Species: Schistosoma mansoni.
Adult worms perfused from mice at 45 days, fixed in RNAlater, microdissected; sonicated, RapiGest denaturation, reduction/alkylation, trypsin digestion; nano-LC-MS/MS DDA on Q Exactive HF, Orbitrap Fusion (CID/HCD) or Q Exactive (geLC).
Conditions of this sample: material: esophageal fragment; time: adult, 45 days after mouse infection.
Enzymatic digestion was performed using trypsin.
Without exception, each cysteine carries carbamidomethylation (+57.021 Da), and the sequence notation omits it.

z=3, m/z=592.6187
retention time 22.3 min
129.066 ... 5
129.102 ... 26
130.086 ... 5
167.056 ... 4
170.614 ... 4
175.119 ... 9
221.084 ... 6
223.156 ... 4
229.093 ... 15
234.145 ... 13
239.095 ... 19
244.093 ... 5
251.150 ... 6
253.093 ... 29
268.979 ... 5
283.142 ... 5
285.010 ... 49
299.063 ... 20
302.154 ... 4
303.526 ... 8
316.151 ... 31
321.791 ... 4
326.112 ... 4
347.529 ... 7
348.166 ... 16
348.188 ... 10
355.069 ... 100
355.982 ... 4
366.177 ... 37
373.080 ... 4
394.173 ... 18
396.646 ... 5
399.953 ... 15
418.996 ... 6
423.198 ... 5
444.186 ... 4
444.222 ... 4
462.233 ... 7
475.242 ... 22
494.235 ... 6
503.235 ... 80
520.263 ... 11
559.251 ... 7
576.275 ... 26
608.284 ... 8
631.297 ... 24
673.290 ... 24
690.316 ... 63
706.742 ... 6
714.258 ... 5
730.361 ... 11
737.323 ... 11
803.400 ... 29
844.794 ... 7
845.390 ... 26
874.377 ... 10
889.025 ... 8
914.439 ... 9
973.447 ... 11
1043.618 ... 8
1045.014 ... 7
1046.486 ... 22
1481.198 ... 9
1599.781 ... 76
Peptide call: HDLHQVDQINNNNSK
ID confidence: secure
PTMs: none | Chemical formula: C72H114N26O27 | Theoretical neutral mass: 1774.8347 Da | Precursor mass error: -0.2 ppm | Backbone bonds with an ion: 12 of 14 | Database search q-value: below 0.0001 | Protein: Rab GTPase domain-containing protein (A0A3Q0KDD7) | Protein positions: 273-287 | Protein's organism: Schistosoma mansoni | Measured neutral mass: 1774.834 Da | Stretches of unproven order: H1-D2, S14-K15
Peaks accounted for:
129.066 ... 5 "none"
129.102 ... 26 "y1-H2O"
130.086 ... 5 "y1-NH3"
167.056 ... 4 "none"
170.614 ... 4 "none"
175.119 ... 9 "none"
221.084 ... 6 "none"
223.156 ... 4 "internal-LH-CO"
229.093 ... 15 "internal-NN"
234.145 ... 13 "y2"
239.095 ... 19 "none"
244.093 ... 5 "internal-DQ"
251.150 ... 6 "internal-LH"
253.093 ... 29 "b2"
268.979 ... 5 "none"
283.142 ... 5 "none"
285.010 ... 49 "none"
299.063 ... 20 "none"
302.154 ... 4 "none"
303.526 ... 8 "none"
316.151 ... 31 "b5^2"
321.791 ... 4 "none"
326.112 ... 4 "none"
347.529 ... 7 "none"
348.166 ... 16 "b3-H2O"
348.188 ... 10 "y3"
355.069 ... 100 "none"
355.982 ... 4 "none"
366.177 ... 37 "b3"
373.080 ... 4 "none"
394.173 ... 18 "none"
396.646 ... 5 "none"
399.953 ... 15 "none"
418.996 ... 6 "none"
423.198 ... 5 "b7^2"
444.186 ... 4 "none"
444.222 ... 4 "y4-H2O"
462.233 ... 7 "y4"
475.242 ... 22 "a4"
494.235 ... 6 "internal-DLHQ"
503.235 ... 80 "b4"
520.263 ... 11 "none"
559.251 ... 7 "y5-NH3"
576.275 ... 26 "y5"
608.284 ... 8 "none"
631.297 ... 24 "b5"
673.290 ... 24 "y6-NH3"
690.316 ... 63 "y6"
706.742 ... 6 "none"
714.258 ... 5 "none"
730.361 ... 11 "b6"
737.323 ... 11 "none"
803.400 ... 29 "y7"
844.794 ... 7 "none"
845.390 ... 26 "b7"
874.377 ... 10 "none"
889.025 ... 8 "none"
914.439 ... 9 "y8-NH3"
973.447 ... 11 "b8"
1043.618 ... 8 "none"
1045.014 ... 7 "none"
1046.486 ... 22 "y9"
1481.198 ... 9 "none"
1599.781 ... 76 "none"